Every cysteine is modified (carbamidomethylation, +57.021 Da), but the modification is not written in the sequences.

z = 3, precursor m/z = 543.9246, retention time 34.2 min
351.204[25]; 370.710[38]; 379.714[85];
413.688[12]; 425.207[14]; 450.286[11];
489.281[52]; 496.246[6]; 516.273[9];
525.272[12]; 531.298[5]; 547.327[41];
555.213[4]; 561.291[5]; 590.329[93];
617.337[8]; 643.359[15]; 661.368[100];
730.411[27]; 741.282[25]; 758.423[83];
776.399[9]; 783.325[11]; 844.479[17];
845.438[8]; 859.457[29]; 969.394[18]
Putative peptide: ADWHACLDNPVGFK
Probability correct: 90%
PTMs: only the fixed ones | Molecular formula: C73H104N20O21S | Calculated monoisotopic mass: 1628.7406 Da | Share of listed intensity explained: 29% | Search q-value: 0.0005 | Order not shown by the fragments: A1-C6, P10-V11, G12-K14
Ion assignments: 661.368 y6, 547.327 y5, 351.204 y3, 741.282 b6, 969.394 b8, 776.399 y7, 555.213 WHAC internal

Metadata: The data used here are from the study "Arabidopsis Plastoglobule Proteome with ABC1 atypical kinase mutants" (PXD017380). Sampled organism(s): Arabidopsis thaliana. Protease: trypsin. MS used: Q Exactive.